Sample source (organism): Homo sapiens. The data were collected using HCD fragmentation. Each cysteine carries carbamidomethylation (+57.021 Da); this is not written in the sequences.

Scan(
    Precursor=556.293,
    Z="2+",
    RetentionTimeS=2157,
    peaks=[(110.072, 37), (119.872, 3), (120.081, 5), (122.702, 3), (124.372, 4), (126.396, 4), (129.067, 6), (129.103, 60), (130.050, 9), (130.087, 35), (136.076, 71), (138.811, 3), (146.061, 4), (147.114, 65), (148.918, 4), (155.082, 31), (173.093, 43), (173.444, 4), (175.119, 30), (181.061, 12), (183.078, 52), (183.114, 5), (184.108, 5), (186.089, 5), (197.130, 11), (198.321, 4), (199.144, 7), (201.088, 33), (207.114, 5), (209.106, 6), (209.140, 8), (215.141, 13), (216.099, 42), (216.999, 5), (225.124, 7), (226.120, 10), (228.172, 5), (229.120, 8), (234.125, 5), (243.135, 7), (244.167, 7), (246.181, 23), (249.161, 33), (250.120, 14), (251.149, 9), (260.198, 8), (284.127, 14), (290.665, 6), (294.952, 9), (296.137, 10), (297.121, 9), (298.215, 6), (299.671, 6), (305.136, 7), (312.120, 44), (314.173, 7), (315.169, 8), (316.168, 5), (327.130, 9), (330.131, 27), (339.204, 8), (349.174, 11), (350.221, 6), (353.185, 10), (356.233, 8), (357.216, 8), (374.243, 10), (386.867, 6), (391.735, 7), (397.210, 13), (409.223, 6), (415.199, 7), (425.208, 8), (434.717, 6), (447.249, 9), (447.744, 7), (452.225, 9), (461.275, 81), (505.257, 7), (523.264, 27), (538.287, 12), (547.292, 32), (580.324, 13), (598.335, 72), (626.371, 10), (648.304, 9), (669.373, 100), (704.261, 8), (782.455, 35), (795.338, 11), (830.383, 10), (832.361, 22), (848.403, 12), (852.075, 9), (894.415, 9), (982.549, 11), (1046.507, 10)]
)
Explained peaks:
147.114  y(1)
246.181  y(2)
374.243  y(3)
461.275  y(4)
598.335  y(5)
299.671  y(5)^2
669.373  y(6)
782.455  y(7)
391.735  y(7)^2
982.549  y(9)
201.088  b(2)
330.131  b(3)
129.103  y(1)-H2O
130.087  y(1)-NH3
228.172  y(2)-H2O
356.233  y(3)-H2O
357.216  y(3)-NH3
580.324  y(5)-H2O
290.665  y(5)-H2O^2
447.249  y(8)-H2O^2
447.744  y(8)-NH3^2
183.078  b(2)-H2O
312.120  b(3)-H2O
425.208  b(4)-H2O
848.403  b(8)-H2O
173.093  a(2)
547.292  p-H2O^2
209.106  internal-AH
215.141  internal-EI-CO
216.099  internal-SQ
225.124  internal-EI-H2O
243.135  internal-EI
296.137  internal-AHS
314.173  internal-AEI
315.169  internal-SQV
409.223  internal-IAHS
452.225  internal-HSQV
110.072  imm H
Top candidate: EAEIAHSQVK
Confidence in the match: 0.99
Chemical formula: C47H78N14O17; Calculated mass: 1110.5669 Da; Matched intensity: 61%; Cleavages seen: 9 of 9; Taxon: Homo sapiens; Order not fixed by the main ion series: none